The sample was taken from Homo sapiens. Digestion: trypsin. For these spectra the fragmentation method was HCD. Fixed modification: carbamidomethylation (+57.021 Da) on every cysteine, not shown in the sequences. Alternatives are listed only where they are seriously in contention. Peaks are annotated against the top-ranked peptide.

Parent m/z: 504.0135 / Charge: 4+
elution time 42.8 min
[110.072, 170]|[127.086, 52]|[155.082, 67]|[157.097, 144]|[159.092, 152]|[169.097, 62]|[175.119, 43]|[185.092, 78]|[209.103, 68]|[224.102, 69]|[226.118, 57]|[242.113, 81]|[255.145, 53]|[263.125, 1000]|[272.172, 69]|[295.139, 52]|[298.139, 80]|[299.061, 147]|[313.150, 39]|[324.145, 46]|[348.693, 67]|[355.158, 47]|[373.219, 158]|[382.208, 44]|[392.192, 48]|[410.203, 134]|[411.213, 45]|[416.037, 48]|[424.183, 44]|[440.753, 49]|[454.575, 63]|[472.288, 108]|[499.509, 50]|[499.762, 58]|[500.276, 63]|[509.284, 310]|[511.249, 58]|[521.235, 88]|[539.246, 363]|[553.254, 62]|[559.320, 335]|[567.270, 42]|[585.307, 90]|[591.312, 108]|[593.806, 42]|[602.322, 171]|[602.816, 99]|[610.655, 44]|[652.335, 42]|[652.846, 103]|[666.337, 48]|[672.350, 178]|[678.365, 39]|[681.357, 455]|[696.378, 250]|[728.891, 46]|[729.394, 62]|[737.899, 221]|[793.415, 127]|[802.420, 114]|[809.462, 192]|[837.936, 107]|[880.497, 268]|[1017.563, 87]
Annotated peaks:
- y1 +R, 175.119
- y2 +P, 272.172
- y3 +T, 373.219
- y4 +V, 472.288
- y5 +S, 559.320
- y6 +H, 696.378
- y6^2, 348.693
- y7 +L, 809.462
- y8 +A, 880.497
- y8^2, 440.753
- y9 +H, 1017.563
- y9^2, 509.284
- y10^2 +W, 602.322
- y11^2 +T, 652.846
- y12^2 +G, 681.357
- y12^3, 454.575
- y13^2 +L, 737.899
- y14^2 +E, 802.420
- y15^2 +A, 837.936
- y16^3 +P, 591.312
- b2 +PS, 185.092
- b3 +G, 242.113
- b5 +PA, 410.203
- b6 +E, 539.246
- b7 +L, 652.335
- b11^2, 567.270
- y2-NH3, 255.145
- y6-H2O, 678.365
- y9-H2O^2, 500.276
- y10-NH3^2, 593.806
- y12-H2O^2, 672.350
- y13-H2O^2, 728.891
- y14-H2O^2, 793.415
- b3-H2O, 224.102
- b5-H2O, 392.192
- b6-H2O, 521.235
- a2, 157.097
- a5, 382.208
- a6, 511.249
- p-H2O^4, 499.509
- internal-GP-CO, 127.086
- internal-GP, 155.082
- internal-PA, 169.097
- internal-HA, 209.103
- internal-GPA, 226.118
- internal-PAE, 298.139
- internal-SGPA, 313.150
- internal-WH, 324.145
- immonium H, 110.072
- immonium W, 159.092
- p-H2O^4 isotope, 499.762
- y13-H2O^2 isotope, 729.394
Sequence: PSGPAELGTWHALHSVTPR (high, 99%)
Mods: none | Calculated mass: 2012.0228 Da | Precursor mass error: +1.0 ppm | Share of listed intensity explained: 78% | Bond coverage: 17 of 18 | Protein: GAS2-like protein 1 (GAS2L1, Q99501) | Location: 656-674 | Order taken from the database: P1-S2